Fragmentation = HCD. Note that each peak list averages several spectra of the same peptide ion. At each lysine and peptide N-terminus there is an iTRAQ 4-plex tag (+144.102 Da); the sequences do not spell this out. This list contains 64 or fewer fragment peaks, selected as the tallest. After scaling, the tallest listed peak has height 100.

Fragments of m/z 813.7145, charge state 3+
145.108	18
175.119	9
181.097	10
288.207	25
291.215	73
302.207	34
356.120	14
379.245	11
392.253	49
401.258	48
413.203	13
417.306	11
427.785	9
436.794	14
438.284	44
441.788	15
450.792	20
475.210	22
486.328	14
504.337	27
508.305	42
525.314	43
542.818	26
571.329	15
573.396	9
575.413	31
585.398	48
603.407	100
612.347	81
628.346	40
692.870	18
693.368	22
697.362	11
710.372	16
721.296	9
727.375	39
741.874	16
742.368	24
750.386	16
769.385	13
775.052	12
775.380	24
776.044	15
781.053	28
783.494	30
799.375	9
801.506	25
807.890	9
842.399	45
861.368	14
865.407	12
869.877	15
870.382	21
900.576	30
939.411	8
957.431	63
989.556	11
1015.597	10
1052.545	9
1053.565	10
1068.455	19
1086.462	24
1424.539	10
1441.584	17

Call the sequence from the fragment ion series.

A neutral mass of 2438.122 Da follows from the precursor at m/z 813.7145 with charge 3+.

y series from the C-terminal end, starting value H2O + H+ (19.018):
y1 291.215: +272.197 = K(+144.10)
y2 438.284: +147.069 = F
y3 525.314: +87.030 = S
y4 612.347: +87.033 = S
y5 727.375: +115.028 = D
y6 842.399: +115.024 = D
y7 957.431: +115.032 = D
y8 1086.462: +129.031 = E
y(n) 1424.539: +338.077 = an unread stretch
Whole peptide (MH+) minus the last y ion: 1014.59 = an unread stretch

b ladder, starting at 1.007 for a proton, read from the N-terminus:
b1 417.306: +416.299 = K(+144.10) with the terminal +144.10
b2 504.337: +87.031 = S
b3 603.407: +99.070 = V
b5 801.506: +198.099 = possibly P + T (order not shown)
b6 900.576: +99.070 = V
b7 1015.597: +115.021 = D

Partial sequence: KSV{198.099}VD{338.077}EDDDSSFK.

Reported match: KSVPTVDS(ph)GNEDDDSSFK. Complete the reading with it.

198.099 Da is PT, whose residues add up to 198.100.
338.077 Da is S(ph)GN, whose residues add up to 338.063.
Peptide mass: 2438.122 Da (calculated).

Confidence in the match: confident, 99%
Explained peaks: intact tag at 145.108, y1 at 291.215, b3^2 at 302.207, b5-18^2 at 392.253, b5^2 at 401.258, int PTVD at 413.203, b1 at 417.306, y2 at 438.284, b6-18^2 at 441.788, b6^2 at 450.792, b2-18 at 486.328, b2 at 504.337, b7^2 at 508.305, y3 at 525.314, b8-98^2 at 542.818, b9-98^2 at 571.329, a3 at 575.413, b3-18 at 585.398, b3 at 603.407, y4 at 612.347, b10-98^2 at 628.346, b11-98^2 at 692.870, b11-98^2+i at 693.368, y12-98^2 at 721.296, y5 at 727.375, b12-98^2 at 750.386, precursor-98^3 at 781.053, b5-18 at 783.494, b12^2 at 799.375, b5 at 801.506, b13-98^2 at 807.890, y6 at 842.399, b14-98^2 at 865.407, y15-98^2 at 869.877, y15-98^2+i at 870.382, b6 at 900.576, y7-18 at 939.411, y7 at 957.431, b7 at 1015.597, y8-18 at 1068.455, y8 at 1086.462, y11 at 1424.539, y12-98 at 1441.584